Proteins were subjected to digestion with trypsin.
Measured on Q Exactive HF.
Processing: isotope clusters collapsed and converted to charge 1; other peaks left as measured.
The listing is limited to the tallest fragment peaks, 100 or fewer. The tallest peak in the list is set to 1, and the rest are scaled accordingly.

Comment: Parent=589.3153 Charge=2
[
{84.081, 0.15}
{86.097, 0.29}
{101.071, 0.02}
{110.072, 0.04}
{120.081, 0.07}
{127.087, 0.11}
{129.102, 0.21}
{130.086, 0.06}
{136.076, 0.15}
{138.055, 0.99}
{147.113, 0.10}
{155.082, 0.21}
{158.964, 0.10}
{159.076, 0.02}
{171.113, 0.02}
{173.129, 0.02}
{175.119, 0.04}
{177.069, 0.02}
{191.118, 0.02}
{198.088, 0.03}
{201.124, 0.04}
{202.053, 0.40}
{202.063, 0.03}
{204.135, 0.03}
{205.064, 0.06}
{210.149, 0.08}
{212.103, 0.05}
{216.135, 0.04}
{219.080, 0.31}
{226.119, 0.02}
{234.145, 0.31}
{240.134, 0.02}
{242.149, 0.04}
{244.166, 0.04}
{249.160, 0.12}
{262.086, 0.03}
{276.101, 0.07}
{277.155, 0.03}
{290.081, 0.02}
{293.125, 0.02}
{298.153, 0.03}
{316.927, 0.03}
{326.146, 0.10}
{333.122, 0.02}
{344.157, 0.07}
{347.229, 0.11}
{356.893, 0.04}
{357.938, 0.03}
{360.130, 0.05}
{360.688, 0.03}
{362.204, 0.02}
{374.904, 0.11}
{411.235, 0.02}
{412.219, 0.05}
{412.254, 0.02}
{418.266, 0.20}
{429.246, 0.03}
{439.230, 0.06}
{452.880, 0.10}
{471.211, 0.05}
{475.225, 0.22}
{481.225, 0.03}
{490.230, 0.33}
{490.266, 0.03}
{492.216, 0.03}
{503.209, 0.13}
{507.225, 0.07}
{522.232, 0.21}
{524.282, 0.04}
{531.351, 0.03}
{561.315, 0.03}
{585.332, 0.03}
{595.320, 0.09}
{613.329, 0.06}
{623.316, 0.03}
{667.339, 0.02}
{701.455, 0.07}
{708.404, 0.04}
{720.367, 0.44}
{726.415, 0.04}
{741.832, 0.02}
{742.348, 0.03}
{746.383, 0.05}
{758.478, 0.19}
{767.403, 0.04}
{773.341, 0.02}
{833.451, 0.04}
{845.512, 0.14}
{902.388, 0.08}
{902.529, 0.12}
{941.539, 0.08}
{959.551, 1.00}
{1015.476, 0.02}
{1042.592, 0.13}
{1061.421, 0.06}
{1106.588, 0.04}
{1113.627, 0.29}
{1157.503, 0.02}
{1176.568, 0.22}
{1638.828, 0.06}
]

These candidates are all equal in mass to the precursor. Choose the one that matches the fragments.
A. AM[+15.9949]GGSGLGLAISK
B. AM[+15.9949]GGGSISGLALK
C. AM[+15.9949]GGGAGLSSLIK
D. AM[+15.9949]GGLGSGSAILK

A

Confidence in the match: firm, 99%
Fragment matches:
mz,ion
959.551,y(11)
219.080,b(2)
234.145,y(2)
86.097,imm. L/I
129.102,y(1)-H2O
155.082,b(2)-CH4SO
418.266,y(4)
758.478,y(8)
84.081,imm. K-NH3
845.512,y(9)
1042.592,y(12)-CH4SO
902.529,y(10)
347.229,y(3)
147.113,y(1)
941.539,y(11)-H2O
276.101,b(3)
701.455,y(7)
130.086,y(1)-NH3
212.103,b(3)-CH4SO
767.403,b(10)-CH4SO
216.135,y(2)-H2O
242.149,GLA internal
1106.588,y(12)
531.351,y(5)
262.086,M[+15.9949]GG internal
742.348,b(9)-H2O
333.122,b(4)